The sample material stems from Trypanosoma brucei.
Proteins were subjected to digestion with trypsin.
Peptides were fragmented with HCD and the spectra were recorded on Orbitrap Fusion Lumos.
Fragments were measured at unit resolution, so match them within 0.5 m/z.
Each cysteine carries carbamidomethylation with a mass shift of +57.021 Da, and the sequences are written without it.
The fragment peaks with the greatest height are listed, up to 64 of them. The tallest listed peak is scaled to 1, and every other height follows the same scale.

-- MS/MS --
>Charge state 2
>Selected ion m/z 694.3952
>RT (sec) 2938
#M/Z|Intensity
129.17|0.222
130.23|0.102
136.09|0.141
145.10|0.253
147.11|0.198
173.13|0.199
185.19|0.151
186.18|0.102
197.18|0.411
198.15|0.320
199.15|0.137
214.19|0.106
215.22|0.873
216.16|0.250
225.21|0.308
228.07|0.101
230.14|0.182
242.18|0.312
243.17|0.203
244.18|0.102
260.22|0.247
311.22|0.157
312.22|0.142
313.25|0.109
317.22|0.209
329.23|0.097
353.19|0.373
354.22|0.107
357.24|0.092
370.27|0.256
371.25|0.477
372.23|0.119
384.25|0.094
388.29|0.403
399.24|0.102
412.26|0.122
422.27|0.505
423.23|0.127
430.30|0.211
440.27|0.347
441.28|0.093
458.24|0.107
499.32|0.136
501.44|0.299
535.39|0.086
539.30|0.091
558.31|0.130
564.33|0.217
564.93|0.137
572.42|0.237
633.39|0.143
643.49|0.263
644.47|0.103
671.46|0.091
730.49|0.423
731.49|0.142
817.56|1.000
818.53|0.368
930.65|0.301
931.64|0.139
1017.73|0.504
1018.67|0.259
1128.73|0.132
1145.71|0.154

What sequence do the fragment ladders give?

Given a precursor m/z of 694.3952 and a charge of 2+, the neutral mass equals 1386.776 Da.

y fragments, read from the C-terminus, starting with one water and one proton (19.018):
y1 147.11: +128.09 = K/Q
y2 260.22: +113.11 = L/I
y3 388.29: +128.07 = K/Q
y4 501.44: +113.15 = L/I
y5 572.42: +70.98 = A
y6 643.49: +71.07 = A
y7 730.49: +87.00 = S
y8 817.56: +87.07 = S
y9 930.65: +113.09 = L/I
y10 1017.73: +87.08 = S
y11 1145.71: +127.98 = K/Q
The last y ion falls 242.07 short of MH+, which corresponds to a gap that could be E + L/I, or K/Q + N

b ladder as read from the N-terminus, with a proton (1.007) as the base:
b2 243.17: +242.16 = a gap that could be E + L/I, or K/Q + N
b3 371.25: +128.08 = K/Q
b4 458.24: +86.99 = S

Result: <242.16>(K/Q)SLSSAAL(K/Q)L(K/Q), incomplete where a mass is shown. L = Leu or Ile.

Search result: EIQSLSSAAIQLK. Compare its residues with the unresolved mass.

- EI: calculated 242.127, observed 242.16
Its calculated mass is 1386.772 Da, and the precursor gives 1386.776.

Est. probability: 0.99
Assigned peaks: 147.11 [y1], 260.22 [y2], 388.29 [y3], 501.44 [y4], 572.42 [y5], 643.49 [y6], 730.49 [y7], 817.56 [y8], 930.65 [y9], 1017.73 [y10], 1145.71 [y11], 243.17 [b2], 371.25 [b3], 458.24 [b4], 129.17 [y1-H2O], 242.18 [y2-H2O], 370.27 [y3-H2O], 225.21 [b2-H2O], 353.19 [b3-H2O], 440.27 [b4-H2O], 215.22 [a2], 430.30 [a4], 1128.73 [b11 or y11-NH3], 372.23 [b3 iso1], 644.47 [y6 iso1], 731.49 [y7 iso1], 818.53 [y8 iso1], 931.64 [y9 iso1], 1018.67 [y10 iso1]